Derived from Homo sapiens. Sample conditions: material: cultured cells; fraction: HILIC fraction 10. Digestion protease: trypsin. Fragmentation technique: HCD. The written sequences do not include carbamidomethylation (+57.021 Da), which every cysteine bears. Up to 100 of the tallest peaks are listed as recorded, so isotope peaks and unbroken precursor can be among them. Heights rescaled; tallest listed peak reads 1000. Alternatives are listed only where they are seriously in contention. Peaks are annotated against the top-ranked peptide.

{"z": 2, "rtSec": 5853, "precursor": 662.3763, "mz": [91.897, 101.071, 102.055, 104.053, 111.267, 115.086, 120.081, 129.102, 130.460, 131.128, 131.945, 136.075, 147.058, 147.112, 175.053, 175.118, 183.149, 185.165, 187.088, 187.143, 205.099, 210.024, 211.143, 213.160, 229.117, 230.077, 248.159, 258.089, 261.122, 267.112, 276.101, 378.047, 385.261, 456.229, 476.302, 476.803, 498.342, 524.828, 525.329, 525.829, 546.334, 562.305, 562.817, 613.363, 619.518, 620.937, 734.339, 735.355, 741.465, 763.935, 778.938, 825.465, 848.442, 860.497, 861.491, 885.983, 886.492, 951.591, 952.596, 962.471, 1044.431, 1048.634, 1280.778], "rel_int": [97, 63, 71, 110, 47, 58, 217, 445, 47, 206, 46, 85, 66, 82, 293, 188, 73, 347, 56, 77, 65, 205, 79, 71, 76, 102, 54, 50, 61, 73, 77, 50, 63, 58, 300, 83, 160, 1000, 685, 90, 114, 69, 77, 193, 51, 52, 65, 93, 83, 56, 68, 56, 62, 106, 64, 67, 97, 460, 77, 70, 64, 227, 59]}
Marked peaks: 175.118 = y1; 385.261 = y3; 498.342 = y4; 613.363 = y5; 741.465 = y6; 951.591 = y8; 476.302 = y8++; 1048.634 = y9; 524.828 = y9++; 175.053 = b1; 276.101 = b2; 258.089 = b2-H2O; 147.058 = a1; 183.149 = int(PI-CO); 211.143 = int(PI); 229.117 = int(DL); 104.053 = Imm-M; 476.803 = y8++ isotope; 525.329 = y9++ isotope; 525.829 = y9++ 2nd isotope; 952.596 = y8 isotope
Candidate peptides:
  (carb)-MTPPIKDLLPR - 0.99
Modifications: carbamylation on the N-terminus; Chemical formula: C59H102N16O16S; Intensity explained: 53%; Cleavages seen: 8 of 10; Source protein: Splicing factor 3B subunit 1 (SF3B1, O75533); Position in protein: 1009-1019; Neutral mass: 1322.738 Da; Residues whose order the peaks leave open: P4-I5, L9-P10